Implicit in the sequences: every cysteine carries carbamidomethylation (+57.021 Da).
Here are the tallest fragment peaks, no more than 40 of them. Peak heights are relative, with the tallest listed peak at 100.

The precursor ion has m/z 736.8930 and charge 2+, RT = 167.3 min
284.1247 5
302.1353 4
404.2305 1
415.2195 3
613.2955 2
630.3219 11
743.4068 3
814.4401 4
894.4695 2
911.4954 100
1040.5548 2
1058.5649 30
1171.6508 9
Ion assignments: y4 (404.2305), y6 (630.3219), y7 (743.4068), y8 (814.4401), y9 (911.4954), y10 (1058.5649), y11 (1171.6508), b3 (302.1353), b4 (415.2195), y6-NH3 (613.2955), y9-NH3 (894.4695), y10-H2O (1040.5548), b3-H2O (284.1247)
Best hit: DSVLFPALPEASAR
Match probability: 99%
Not ruled out: -
Modified residues: none
Formula: C66H105N17O21
Calculated monoisotopic mass: 1471.7671 Da
Precursor error: +3.0 ppm
Matched intensity: 100%
Cleavages seen: 7 of 13
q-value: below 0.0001
Protein's organism: Toxoplasma gondii
Neutral mass: 1471.771 Da

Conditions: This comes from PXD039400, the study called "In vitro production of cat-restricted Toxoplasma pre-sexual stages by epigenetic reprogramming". Species listed for the study: Homo sapiens and Toxoplasma gondii RH. Sample conditions: strain: RH AP2XII-1 mAID / AP2XI-2 mAID; material: infected human foreskin fibroblast cells; genotype: AP2XII-1 and AP2XI-2 conditional double knockdown (auxin-inducible degron); treatment: indole-3-acetic acid (AP2 depletion); time: 48 h; medium: DMEM with 10% fetal bovine serum. The protease used was trypsin. What were the spectra measured on? Q Exactive HF.